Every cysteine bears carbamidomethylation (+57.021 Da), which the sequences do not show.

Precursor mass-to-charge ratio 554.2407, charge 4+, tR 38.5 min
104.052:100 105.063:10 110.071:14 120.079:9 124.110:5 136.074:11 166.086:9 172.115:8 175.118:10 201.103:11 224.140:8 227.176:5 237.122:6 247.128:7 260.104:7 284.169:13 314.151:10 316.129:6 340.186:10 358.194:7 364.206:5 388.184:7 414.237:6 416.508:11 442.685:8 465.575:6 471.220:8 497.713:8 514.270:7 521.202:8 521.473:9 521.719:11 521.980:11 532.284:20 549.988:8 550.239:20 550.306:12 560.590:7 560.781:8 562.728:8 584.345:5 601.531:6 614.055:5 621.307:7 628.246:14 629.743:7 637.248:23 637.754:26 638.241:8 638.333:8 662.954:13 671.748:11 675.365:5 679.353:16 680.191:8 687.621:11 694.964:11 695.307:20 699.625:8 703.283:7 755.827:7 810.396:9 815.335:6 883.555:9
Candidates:
1. MPSQMEHAMETMMFTFHK: 90%
Mods: none
Calculated monoisotopic mass: 2212.9236 Da
Precursor mass error: +4.5 ppm
Explained intensity: 47%
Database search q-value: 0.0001
From protein: Protein S100-A10 (S100A10, P60903)
Residues whose order the peaks leave open: P2-S3, Q4-E6, H7-T11, T15-F16, H17-K18
Matched peaks: {"y2": 284.169, "y4": 532.284, "y5": 679.353, "y5++": 340.186, "y6": 810.396, "y7++": 471.220, "y12++": 755.827, "y17+++": 694.964, "y17++++": 521.473, "b3": 316.129, "b11++": 637.248, "y4-H2O": 514.270, "b11-H2O++": 628.246, "a2": 201.103, "internal QM": 260.104, "imm(M)": 104.052, "imm(H)": 110.071, "imm(F)": 120.079, "y17++++ iso1": 521.719, "b11++ iso1": 637.754}

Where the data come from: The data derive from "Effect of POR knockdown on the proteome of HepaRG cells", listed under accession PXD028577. Material from Homo sapiens was analysed. Experimental condition: strain: HepaRG; material: differentiated HepaRG cells. The digestion used trypsin. Instrument for these spectra: 6550 iFunnel Q-TOF LC/MS.